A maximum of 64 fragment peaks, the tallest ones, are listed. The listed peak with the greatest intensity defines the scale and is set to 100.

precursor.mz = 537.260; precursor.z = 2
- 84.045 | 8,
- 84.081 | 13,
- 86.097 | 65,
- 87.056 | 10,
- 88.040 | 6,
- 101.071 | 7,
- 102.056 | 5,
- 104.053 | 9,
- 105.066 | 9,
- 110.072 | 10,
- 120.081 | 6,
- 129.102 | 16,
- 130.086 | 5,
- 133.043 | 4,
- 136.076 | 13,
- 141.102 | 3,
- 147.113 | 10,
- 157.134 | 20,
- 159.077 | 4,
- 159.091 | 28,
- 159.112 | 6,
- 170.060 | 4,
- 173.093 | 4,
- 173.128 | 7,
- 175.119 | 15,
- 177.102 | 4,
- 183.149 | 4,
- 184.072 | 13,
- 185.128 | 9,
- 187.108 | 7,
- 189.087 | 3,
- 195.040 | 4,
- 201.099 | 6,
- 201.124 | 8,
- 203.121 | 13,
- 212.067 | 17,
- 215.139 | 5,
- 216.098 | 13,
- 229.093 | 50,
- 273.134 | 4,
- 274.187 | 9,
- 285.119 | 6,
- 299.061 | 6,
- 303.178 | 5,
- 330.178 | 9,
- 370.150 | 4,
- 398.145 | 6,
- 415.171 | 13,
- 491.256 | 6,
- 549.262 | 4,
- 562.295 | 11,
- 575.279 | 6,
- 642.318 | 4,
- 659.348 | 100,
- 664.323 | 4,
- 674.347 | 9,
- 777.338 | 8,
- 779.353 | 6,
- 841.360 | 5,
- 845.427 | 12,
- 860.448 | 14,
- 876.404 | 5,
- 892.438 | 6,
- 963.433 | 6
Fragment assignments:
y1	175.12
y2	303.18
y4	491.26
y5	562.30
y6	659.35
y6++	330.18
y7	845.43
b2	229.09
b3	415.17
y6-NH3	642.32
b2-NH3	212.07
b3-NH3	398.15
a1	87.06
a2	201.10
AS internal	159.08
ST internal	189.09
imm. Q-NH3	84.05
imm. Q	101.07
imm. W	159.09
Proposed peptide: NNWPASTQR
Confidence: 0.99
Other candidates: -
Mods: none | Calculated monoisotopic mass: 1072.5050 Da | Matched intensity: 44% | Bond coverage: 6 of 8 | Organism: Giardia intestinalis | Precursor neutral mass: 1072.505 Da | Order taken from the database: S6-T7

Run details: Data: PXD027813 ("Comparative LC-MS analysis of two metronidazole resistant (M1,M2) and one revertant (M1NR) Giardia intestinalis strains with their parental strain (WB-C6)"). Species of origin: Giardia lamblia ATCC 50803. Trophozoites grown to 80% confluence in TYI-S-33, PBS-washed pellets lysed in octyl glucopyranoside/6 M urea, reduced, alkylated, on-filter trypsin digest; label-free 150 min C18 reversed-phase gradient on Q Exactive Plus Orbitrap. The sample: material: trophozoite cells; medium: TYI-S-33; strain: WB-C6; genotype: parental, metronidazole sensitive. Cleaved with trypsin. Instrument: Q Exactive Plus; fragmentation: HCD.